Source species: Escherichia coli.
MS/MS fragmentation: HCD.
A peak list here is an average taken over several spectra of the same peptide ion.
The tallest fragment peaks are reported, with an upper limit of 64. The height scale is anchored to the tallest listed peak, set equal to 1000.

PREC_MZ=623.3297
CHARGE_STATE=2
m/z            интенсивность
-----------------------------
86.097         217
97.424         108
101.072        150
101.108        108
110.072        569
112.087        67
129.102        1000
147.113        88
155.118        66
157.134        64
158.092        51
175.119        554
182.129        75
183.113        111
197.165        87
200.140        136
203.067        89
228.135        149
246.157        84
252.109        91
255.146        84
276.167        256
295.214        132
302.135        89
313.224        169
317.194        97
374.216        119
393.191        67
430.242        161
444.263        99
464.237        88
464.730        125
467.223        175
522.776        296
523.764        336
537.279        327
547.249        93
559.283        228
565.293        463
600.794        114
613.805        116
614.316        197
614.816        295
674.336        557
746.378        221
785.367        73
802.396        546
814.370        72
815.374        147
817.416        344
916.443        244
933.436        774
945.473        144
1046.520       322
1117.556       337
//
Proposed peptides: {"KAIMQHYQAR": "99%"}
Molecular formula: C54H88N18O14S
Backbone bonds with an ion: 9 of 9
From protein: Glutamate-pyruvate aminotransferase AlaA (alaA, P0A959)
Taxon: Escherichia coli
Fragment matches:
86.097	immonium L/I
101.072	immonium Q
101.108	a1
110.072	immonium H
112.087	immonium R-NH3
158.092	y1-NH3
175.119	y1
182.129	b2-H2O
183.113	b2-NH3
200.140	b2
246.157	y2
295.214	b3-H2O
313.224	b3
374.216	y3
393.191	y6-NH3^2
444.263	b4
467.223	y7^2
523.764	y8^2
537.279	y4
559.283	y9^2
614.816	prec-NH3^2
674.336	y5
785.367	y6-NH3
802.396	y6
933.436	y7
1046.520	y8
1117.556	y9